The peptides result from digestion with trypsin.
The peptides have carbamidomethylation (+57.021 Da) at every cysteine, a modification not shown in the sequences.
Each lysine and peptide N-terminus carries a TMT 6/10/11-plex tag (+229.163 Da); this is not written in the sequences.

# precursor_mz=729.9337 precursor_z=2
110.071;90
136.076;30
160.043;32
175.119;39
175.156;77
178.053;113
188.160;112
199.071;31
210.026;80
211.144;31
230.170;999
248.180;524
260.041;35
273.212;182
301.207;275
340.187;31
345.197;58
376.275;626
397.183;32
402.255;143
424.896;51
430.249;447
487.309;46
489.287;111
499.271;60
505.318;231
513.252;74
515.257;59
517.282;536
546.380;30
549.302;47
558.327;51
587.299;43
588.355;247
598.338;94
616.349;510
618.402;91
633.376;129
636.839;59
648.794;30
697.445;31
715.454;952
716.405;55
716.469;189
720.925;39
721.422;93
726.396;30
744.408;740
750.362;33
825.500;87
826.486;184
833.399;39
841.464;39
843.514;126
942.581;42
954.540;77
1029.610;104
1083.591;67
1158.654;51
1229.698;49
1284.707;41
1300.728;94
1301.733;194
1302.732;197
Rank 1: AESVQPLEK (99%)
Modifications: only the fixed ones
Calculated mass: 1457.8495 Da
Precursor mass error: +2.3 ppm
Explained intensity: 73%
Bonds covered: 8 of 8
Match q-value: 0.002
Precursor neutral mass: 1457.853 Da
Specificity: one end was not made by the enzyme
Assignments: internal PL (211.144) | tag ion (230.170) | a1 (273.212) | b1 (301.207) | internal PLE (340.187) | y1 (376.275) | a2 (402.255) | b2 (430.249) | y2-H2O (487.309) | a3 (489.287) | b3-H2O (499.271) | y2 (505.318) | b3 (517.282) | a4 (588.355) | b4-H2O (598.338) | b4 (616.349) | y3 (618.402) | y4-H2O (697.445) | y4 (715.454) | precursor-H2O++ (720.925) | precursor-NH3++ (721.422) | b5-H2O (726.396) | b5 (744.408) | y5-H2O (825.500) | y5-NH3 (826.486) | b6 (841.464) | y5 (843.514) | y6 (942.581) | b7 (954.540) | y7 (1029.610) | b8 (1083.591) | y8 (1158.654)